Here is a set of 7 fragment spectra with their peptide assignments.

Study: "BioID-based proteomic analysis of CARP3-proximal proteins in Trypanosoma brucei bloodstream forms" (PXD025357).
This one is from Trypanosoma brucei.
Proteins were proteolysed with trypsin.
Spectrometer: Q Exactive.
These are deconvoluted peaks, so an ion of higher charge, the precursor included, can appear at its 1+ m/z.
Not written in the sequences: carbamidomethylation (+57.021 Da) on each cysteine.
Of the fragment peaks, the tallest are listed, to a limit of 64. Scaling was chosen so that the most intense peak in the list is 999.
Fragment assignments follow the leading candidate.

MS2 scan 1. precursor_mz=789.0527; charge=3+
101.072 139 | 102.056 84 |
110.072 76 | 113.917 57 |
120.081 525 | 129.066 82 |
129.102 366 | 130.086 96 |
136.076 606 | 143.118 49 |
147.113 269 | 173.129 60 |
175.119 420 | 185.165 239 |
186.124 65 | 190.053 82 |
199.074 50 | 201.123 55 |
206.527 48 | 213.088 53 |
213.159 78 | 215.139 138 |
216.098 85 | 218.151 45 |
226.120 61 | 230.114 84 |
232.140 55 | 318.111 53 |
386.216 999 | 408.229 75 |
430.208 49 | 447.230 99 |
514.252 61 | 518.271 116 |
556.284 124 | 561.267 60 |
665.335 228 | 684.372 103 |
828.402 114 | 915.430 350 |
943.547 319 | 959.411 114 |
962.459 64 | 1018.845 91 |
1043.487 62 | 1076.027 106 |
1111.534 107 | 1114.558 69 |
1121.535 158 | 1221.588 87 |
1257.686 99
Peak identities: 101.072 imm(Q); 102.056 imm(E); 120.081 imm(F); 136.076 imm(Y); 175.119 y1; 199.074 b2-17; 216.098 b2; 430.208 y4-17; 447.230 y4; 518.271 y5; 561.267 b9(2+); 665.335 y6; 828.402 y7; 915.430 y8; 1043.487 y9; 1121.535 b9
Putative IDs: {"TNNEYRPFVVTQSYFAGSQR as its M+1 isotope": "90%"}
Monoisotopic mass: 2363.1295 Da
Intensity explained: 41%
Source protein: Glycosyl hydrolase-like protein (Tb11.01.2140, Q383P2)
Order not fixed by the main ion series: T1-N2, N3-V9, V10-T11, G17-Q19

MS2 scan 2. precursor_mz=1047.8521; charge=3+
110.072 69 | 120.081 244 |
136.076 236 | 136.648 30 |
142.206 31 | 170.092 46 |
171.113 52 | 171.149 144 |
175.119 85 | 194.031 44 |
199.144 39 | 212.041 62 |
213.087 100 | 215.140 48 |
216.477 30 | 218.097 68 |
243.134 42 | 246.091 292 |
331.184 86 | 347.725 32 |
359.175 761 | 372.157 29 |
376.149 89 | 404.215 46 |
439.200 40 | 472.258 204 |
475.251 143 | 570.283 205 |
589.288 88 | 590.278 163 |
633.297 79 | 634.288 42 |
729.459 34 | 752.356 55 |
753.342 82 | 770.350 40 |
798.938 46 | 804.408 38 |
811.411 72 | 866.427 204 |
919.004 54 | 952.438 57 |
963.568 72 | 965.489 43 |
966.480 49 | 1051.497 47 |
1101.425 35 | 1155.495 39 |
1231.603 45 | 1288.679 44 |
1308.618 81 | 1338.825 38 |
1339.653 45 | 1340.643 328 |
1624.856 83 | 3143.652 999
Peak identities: 120.081 imm(F); 136.076 imm(Y); 213.087 PD internal; 215.140 TL internal; 218.097 a2; 243.134 LE internal; 246.091 b2; 331.184 a3; 359.175 b3; 376.149 PDY internal; 404.215 y4; 472.258 b4; 475.251 y5; 590.278 y6; 753.342 y7; 866.427 y8; 965.489 y9; 1340.643 y12
Putative IDs: {"NMLIVPTLEELQSFGEPDYVIYN[Deamidated]AGEAK": "90%"}
Monoisotopic mass: 3140.5264 Da
Intensity explained: 50%
Source protein: Phosphoenolpyruvate carboxykinase (ATP), glycosomal (P13735)
Order not fixed by the main ion series: N1-M2, V5-E16, P17-Y19, G25-K28

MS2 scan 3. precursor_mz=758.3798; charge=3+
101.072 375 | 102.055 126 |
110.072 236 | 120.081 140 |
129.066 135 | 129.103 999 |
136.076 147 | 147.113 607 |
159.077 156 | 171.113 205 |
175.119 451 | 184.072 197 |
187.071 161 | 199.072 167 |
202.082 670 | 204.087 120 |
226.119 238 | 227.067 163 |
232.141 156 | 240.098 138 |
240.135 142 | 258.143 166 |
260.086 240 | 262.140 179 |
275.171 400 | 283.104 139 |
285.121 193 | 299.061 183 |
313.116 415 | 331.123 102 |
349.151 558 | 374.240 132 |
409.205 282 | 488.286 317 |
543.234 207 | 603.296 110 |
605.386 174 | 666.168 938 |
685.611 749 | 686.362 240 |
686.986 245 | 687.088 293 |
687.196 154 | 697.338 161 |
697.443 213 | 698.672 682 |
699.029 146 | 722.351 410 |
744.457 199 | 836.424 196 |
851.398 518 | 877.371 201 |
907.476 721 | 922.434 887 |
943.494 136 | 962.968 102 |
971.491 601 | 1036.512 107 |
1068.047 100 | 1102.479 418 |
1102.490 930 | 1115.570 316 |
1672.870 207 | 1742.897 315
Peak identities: 101.072 imm(Q); 102.055 imm(E); 129.103 y1-18; 147.113 y1; 184.072 b3-18; 202.082 b3; 258.143 y2-17; 275.171 y2; 313.116 b4-18; 331.123 b4; 374.240 y3; 488.286 y4; 686.362 y11(2+); 836.424 y14(2+); 907.476 y16(2+); 971.491 y18(2+); 1115.570 y9; 1742.897 y15
Putative IDs: {"GGSEGAAATAQKQEEQIQNVQK as its M+1 isotope": "99%"}
Monoisotopic mass: 2271.1091 Da
Intensity explained: 35%
Source protein: Uncharacterized protein (Tb07.28B13.90, Q57WI9)
Order not fixed by the main ion series: G1-S3, G5-A6, T9-Q11, K12-Q13, E14-Q18

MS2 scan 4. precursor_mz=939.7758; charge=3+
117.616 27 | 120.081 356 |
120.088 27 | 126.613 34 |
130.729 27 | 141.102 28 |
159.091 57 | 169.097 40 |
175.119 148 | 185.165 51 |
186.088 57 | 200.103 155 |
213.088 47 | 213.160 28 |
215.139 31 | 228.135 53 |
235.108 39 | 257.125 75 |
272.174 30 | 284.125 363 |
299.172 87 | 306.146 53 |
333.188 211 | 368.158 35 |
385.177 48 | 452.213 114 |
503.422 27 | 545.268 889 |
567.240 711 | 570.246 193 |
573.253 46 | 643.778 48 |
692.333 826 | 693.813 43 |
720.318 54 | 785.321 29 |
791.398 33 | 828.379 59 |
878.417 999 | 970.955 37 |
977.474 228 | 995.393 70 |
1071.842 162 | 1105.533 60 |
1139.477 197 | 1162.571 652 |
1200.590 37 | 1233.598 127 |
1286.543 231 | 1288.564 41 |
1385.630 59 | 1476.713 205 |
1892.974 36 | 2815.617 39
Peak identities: 120.081 imm(F); 141.102 a2; 159.091 imm(W); 169.097 b2; 175.119 y1; 186.088 GQ internal; 200.103 AQ internal; 213.088 DP internal; 228.135 QV internal; 257.125 QAG internal; 284.125 b3; 299.172 VAQ internal; 333.188 y3; 452.213 b5; 545.268 y5; 567.240 b6; 573.253 PTSSEA internal; 692.333 y6; 878.417 y7; 977.474 y8; 1105.533 y9; 1139.477 b12; 1162.571 y10; 1233.598 y11; 1286.543 b13; 1385.630 b14
Putative IDs: {"PADPADPTSSEAFVAQAGQVWFPDSAR": "99%"}
Monoisotopic mass: 2816.3042 Da
Intensity explained: 82%
Source protein: Acetyl-CoA carboxylase, putative (Tb08.10K10.720, Q57YR7)
Order not fixed by the main ion series: P1-A2, P4-A5, P7-A12, A15-Q16, P23-D24, S25-A26

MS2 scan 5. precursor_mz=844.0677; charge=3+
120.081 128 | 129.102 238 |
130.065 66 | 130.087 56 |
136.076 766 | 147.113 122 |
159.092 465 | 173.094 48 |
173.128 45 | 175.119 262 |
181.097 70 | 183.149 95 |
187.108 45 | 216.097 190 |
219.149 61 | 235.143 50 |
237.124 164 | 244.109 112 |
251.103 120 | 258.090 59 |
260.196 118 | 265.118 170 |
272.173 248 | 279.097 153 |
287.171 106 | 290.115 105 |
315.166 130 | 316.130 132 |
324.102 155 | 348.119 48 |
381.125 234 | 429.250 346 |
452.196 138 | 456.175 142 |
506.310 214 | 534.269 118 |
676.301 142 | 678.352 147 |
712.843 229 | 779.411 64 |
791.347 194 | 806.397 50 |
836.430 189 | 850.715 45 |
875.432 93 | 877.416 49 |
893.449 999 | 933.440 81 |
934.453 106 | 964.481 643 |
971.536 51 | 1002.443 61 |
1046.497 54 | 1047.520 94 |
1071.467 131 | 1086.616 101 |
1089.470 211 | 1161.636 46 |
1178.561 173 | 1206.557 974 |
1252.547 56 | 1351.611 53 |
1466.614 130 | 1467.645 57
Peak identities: 120.081 imm(F); 136.076 imm(Y); 175.119 y1; 216.097 GGT internal; 251.103 a2; 258.090 PC internal; 279.097 b2; 506.310 y4; 534.269 b4; 676.301 b12(2+); 678.352 y6; 779.411 y7; 791.347 b6; 836.430 y8; 875.432 y9-18; 893.449 y9; 964.481 y10; 1002.443 b9; 1071.467 b10-18; 1089.470 b10; 1178.561 y12; 1252.547 b11; 1351.611 b12; 1466.614 b13
Putative IDs: {"DYVRPCPGGSYVDVAGGTGDIAFR as its M+1 isotope": "99%"}
Monoisotopic mass: 2528.1754 Da
Intensity explained: 48%
Source protein: 2-methoxy-6-polyprenyl-1,4-benzoquinol methylase, mitochondrial (Tb11.01.2280, Q383M8)
Order not fixed by the main ion series: D1-Y2, V3-R4, P5-C6, P7-G9, G19-D20, I21-F23

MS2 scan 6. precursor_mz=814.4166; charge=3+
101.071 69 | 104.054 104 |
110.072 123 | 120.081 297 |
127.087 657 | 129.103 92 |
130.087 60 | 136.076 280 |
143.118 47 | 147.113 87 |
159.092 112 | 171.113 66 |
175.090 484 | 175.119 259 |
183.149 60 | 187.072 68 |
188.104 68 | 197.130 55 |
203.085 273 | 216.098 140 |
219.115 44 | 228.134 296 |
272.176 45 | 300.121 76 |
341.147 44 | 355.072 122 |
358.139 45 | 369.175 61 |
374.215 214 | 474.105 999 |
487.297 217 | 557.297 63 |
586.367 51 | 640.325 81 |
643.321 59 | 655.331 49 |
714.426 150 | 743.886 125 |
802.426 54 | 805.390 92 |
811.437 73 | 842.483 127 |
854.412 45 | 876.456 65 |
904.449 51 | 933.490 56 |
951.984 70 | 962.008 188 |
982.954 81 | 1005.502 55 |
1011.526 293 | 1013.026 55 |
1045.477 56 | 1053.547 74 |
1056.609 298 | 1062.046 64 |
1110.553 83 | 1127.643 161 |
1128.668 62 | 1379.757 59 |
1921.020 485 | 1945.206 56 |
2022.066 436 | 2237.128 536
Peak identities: 101.071 imm(Q); 104.054 imm(M); 110.072 imm(H); 143.118 GL-28 internal; 171.113 GL internal; 175.090 a2; 175.119 y1; 188.104 NT-28 internal; 203.085 b2; 216.098 NT internal; 228.134 QV internal; 374.215 y3; 487.297 y4; 586.367 y5; 714.426 y6; 802.426 y14-18(2+); 811.437 y14(2+); 842.483 y7; 854.412 b16-18(2+); 1011.526 y18(2+); 1053.547 y19-17(2+); 1056.609 y9; 1062.046 y19(2+); 1110.553 y20-17(2+); 1127.643 y10; 1379.757 y12; 1921.020 y17; 2022.066 y18; 2237.128 y20
Putative IDs: {"AMNTTGLEEIDHATLQQVIAQR as its M+2 isotope": "98%"}
Monoisotopic mass: 2438.2224 Da
Intensity explained: 54%
Source protein: Intraflagellar transport protein A1 (Tb03.27F10.120, Q57WZ2)
Order not fixed by the main ion series: A1-M2, G6-E8, E9-I10, D11-H12, T14-L15, A20-Q21

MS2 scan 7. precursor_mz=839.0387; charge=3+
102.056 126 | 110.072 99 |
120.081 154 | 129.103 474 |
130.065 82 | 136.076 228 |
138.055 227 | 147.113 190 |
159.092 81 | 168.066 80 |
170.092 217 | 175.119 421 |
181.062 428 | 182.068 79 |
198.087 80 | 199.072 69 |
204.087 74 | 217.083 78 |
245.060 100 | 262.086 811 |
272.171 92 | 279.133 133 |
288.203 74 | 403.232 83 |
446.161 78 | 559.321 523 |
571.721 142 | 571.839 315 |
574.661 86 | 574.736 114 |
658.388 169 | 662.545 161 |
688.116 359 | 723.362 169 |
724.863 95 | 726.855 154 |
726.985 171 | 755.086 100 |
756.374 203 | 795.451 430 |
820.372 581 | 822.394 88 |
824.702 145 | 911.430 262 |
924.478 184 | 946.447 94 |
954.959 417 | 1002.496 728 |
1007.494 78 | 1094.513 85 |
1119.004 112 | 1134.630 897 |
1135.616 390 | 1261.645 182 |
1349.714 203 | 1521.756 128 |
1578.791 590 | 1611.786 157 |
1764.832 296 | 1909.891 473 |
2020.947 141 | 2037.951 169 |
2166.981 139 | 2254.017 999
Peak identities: 102.056 imm(E); 110.072 imm(H); 175.119 y1; 198.087 b2-64; 199.072 SE-18 internal; 217.083 SE internal; 245.060 b2-17; 262.086 b2; 403.232 y3; 559.321 y5; 658.388 y6; 795.451 y7; 911.430 y18(2+); 924.478 y8; 946.447 y19-17(2+); 954.959 y19(2+); 1119.004 y22-17(2+); 1134.630 y10; 1349.714 y12; 1521.756 y14; 1578.791 y15; 1764.832 y17; 2020.947 y20-17; 2037.951 y20; 2166.981 y21; 2254.017 y22
Putative IDs: {"NM[Oxidation]SEESGGEGGDTNPLEHVGVVER": "99%"}
Monoisotopic mass: 2514.0929 Da
Intensity explained: 50%
Source protein: Sodium stibogluconate resistance protein (Tb07.27E10.660, Q57ZF5)
Order not fixed by the main ion series: N1-M2, G8-E9, G11-D12, T13-N14, P15-L16, G20-V21, V22-E23